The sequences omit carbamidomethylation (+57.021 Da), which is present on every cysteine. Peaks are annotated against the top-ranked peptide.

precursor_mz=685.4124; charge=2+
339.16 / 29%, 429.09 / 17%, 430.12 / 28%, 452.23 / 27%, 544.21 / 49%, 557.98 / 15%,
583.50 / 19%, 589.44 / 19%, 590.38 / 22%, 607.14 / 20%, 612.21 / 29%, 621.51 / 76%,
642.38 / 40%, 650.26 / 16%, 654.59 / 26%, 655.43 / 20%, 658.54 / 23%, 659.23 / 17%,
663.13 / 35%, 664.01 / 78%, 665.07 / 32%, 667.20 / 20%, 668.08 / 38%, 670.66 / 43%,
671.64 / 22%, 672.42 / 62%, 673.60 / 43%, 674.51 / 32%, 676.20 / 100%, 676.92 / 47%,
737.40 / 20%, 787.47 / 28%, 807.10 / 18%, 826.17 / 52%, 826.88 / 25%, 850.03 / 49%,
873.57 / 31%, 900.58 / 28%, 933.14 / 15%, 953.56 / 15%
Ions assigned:
ion	m/z
y5	544.21
y6 +K	672.42
y7 +D	787.47
y8 +L	900.58
y10++ +TL	557.98
b5	583.50
b3-H2O	339.16
b4-H2O	452.23
parent-H2O++	676.20
Candidate: (+43.01)-IVTLLDKPSGRK
Confidence in the match: probable
Other contenders: none
Mods: carbamylation on the N-terminus
Calculated monoisotopic mass: 1368.8089 Da
Precursor error: +1.0 ppm
Intensity explained: 27%
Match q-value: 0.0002
Protein: Hypoxanthine-guanine phosphoribosyltransferase (hprT, P37472)
Species: Bacillus subtilis
Observed mass: 1368.810 Da
Order not fixed by the main ion series: I1-V2, T3-L4, P8-K12

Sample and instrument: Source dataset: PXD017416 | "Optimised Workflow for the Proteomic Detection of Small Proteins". The sample under study is from Bacillus subtilis subsp. subtilis str. 168. Recorded for this sample: strain: 168 trp+; material: cells; extract: Lys-C digest; method: LTQ Orbitrap Elite, CID. The experiment used CID for fragmentation. Low-resolution MS/MS; allow 0.5 m/z on fragment masses.